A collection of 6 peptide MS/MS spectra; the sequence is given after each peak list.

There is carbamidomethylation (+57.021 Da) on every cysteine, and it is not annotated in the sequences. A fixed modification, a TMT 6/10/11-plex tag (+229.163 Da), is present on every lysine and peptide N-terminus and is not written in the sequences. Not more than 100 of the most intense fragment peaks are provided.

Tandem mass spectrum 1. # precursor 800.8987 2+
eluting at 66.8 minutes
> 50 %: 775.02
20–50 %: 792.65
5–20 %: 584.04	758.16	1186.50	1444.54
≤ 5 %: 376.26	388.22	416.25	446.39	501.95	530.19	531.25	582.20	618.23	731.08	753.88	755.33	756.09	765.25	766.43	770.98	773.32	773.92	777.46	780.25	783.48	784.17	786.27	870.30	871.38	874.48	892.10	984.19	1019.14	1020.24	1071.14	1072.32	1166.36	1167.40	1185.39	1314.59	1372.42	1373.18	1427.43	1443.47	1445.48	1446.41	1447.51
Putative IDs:
  WNSNCQFFIR	fairly high
Monoisotopic mass: 1599.7819 Da | Error: +0.6 ppm | Share of listed intensity explained: 1% | Bond coverage: 0 of 9 | From protein: Intersectin-1 (Itsn1, Q9Z0R4) | Protein's organism: Mus musculus
Fragment ions: y(9)-H2O at 1167.40

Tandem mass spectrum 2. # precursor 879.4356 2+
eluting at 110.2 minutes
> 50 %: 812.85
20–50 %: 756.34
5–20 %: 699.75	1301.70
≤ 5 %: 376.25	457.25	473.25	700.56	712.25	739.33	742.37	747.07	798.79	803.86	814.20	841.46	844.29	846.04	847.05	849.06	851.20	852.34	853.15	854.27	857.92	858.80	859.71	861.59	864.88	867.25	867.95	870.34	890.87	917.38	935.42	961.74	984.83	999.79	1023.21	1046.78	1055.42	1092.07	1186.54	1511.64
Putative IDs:
  LQLQEDDDDPLID	fairly high
Monoisotopic mass: 1756.8570 Da | Error: -0.2 ppm | Share of listed intensity explained: 10% | Bond coverage: 3 of 12 | From protein: Bis(5'-adenosyl)-triphosphatase enpp4 (Enpp4, Q8BTJ4) | Protein's organism: Mus musculus
Fragment ions: y(4) at 457.25, b(5) at 841.46, b(9) at 1301.70, b(11) at 1511.64, precursor-H2O^2+ at 870.34

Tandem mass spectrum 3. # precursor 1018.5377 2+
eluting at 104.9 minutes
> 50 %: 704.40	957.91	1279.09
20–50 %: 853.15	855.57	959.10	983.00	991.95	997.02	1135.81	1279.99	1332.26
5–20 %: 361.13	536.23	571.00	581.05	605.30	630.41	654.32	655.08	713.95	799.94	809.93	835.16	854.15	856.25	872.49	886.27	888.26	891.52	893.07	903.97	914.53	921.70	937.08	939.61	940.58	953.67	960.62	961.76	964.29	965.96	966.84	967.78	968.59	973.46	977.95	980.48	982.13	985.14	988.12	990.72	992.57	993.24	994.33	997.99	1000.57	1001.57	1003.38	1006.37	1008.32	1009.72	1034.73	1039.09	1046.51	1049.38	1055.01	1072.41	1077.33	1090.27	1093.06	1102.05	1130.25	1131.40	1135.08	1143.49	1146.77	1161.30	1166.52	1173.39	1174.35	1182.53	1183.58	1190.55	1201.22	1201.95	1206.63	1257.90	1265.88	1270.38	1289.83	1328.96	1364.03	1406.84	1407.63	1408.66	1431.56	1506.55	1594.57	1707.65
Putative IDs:
  VLYVMELLQNQDEGR	fairly high
Monoisotopic mass: 2035.0611 Da | Error: -0.1 ppm | Share of listed intensity explained: 14% | Bond coverage: 9 of 14 | From protein: Enhancer of mRNA-decapping protein 4 (Edc4, Q3UJB9) | Protein's organism: Mus musculus
Fragment ions: y(3) at 361.13, y(9) at 1072.41, y(10) at 1201.22, y(11) at 1332.26, y(12) at 1431.56, y(13) at 1594.57, y(14) at 1707.65, b(3) at 605.30, b(4) at 704.40, b(5) at 835.16, b(6) at 964.29, b(7) at 1077.33, b(8) at 1190.55, a(7) at 1049.38

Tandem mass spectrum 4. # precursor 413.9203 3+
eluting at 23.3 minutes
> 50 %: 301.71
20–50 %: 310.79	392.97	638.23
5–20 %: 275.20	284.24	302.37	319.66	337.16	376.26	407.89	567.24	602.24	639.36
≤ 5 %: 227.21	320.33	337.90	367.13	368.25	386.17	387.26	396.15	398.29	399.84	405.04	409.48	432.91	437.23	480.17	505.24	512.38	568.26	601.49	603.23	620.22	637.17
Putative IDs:
  HISAPEK	high
Monoisotopic mass: 1238.7389 Da | Error: +0.2 ppm | Share of listed intensity explained: 81% | Bond coverage: 6 of 6 | From protein: Protein piccolo (Pclo, Q9QYX7) | Protein's organism: Mus musculus
Fragment ions: y(1) at 376.26, y(2) at 505.24, y(3) at 602.24, y(3)^2+ at 301.71, y(4)^2+ at 337.16, b(1) at 367.13, b(2) at 480.17, b(3) at 567.24, b(3)^2+ at 284.24, b(4) at 638.23, b(4)^2+ at 319.66, b(5)^2+ at 368.25, b(4)-H2O^2+ at 310.79, precursor-H2O^3+ at 407.89, b(3) isotope at 568.26, y(3) isotope at 603.23, b(4) isotope at 639.36

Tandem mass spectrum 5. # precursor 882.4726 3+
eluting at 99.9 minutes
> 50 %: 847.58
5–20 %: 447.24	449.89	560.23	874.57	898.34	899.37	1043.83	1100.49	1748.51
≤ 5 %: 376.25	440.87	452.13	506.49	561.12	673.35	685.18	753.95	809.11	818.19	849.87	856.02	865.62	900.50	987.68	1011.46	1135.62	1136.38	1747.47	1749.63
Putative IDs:
  VLGWGSACDDDTQLPQILAK	fairly high
Monoisotopic mass: 2644.3936 Da | Error: +0.9 ppm | Share of listed intensity explained: 47% | Bond coverage: 8 of 19 | From protein: Diacylglycerol kinase delta (Dgkd, E9PUQ8) | Protein's organism: Mus musculus
Fragment ions: y(1) at 376.25, y(2) at 447.24, y(3) at 560.23, y(4) at 673.35, y(6) at 898.34, y(6)^2+ at 449.89, y(7) at 1011.46, y(7)^2+ at 506.49, b(4) at 685.18, b(12)^2+ at 753.95, b(13)^2+ at 818.19, b(14) at 1747.47, b(14)^2+ at 874.57, b(17)^2+ at 1043.83, b(18)^2+ at 1100.49, b(19)^2+ at 1135.62, y(3) isotope at 561.12, y(6) isotope at 899.37

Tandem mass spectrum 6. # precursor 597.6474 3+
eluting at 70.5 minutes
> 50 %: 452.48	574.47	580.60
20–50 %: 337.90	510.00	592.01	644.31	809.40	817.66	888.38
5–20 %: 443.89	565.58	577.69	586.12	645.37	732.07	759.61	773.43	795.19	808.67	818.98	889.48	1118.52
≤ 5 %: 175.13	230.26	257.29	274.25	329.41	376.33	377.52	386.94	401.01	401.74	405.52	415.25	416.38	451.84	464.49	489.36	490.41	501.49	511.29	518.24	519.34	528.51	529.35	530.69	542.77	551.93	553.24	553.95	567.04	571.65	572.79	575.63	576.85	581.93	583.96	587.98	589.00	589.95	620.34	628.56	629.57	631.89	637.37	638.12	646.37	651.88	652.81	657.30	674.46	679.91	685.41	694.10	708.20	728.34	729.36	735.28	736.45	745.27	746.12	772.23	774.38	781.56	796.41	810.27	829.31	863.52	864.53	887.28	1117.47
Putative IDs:
  VSLDEDNDRLMVR	high
Monoisotopic mass: 1789.9195 Da | Error: +0.5 ppm | Share of listed intensity explained: 63% | Bond coverage: 10 of 12 | From protein: Seizure 6-like protein 2 (Sez6l2, Q4V9Z5) | Protein's organism: Mus musculus
Fragment ions: y(1) at 175.13, y(4) at 518.24, y(5)^2+ at 337.90, y(7)^2+ at 452.48, y(8)^2+ at 510.00, y(9)^2+ at 574.47, y(12)^2+ at 732.07, b(3) at 529.35, b(4) at 644.31, b(5) at 773.43, b(6) at 888.38, b(8) at 1117.47, b(9)^2+ at 637.37, b(10)^2+ at 694.10, b(11)^2+ at 759.61, b(12)^2+ at 809.40, y(9)-H2O^2+ or y(9)-NH3^2+ at 565.58, precursor-H2O^3+ at 592.01, y(4) isotope at 519.34, b(4) isotope at 645.37, b(5) isotope at 774.38, b(6) isotope at 889.48

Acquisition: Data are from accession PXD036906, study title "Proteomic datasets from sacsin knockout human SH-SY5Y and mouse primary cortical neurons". This one is from Mus musculus. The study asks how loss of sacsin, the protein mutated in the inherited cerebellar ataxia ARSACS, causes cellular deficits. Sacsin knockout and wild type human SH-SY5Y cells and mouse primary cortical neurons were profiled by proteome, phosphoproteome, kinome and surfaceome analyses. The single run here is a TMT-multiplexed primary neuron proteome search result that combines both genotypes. Cleaved with trypsin. Fragmentation used: CID. The fragment scans are low resolution (about ±0.5 m/z).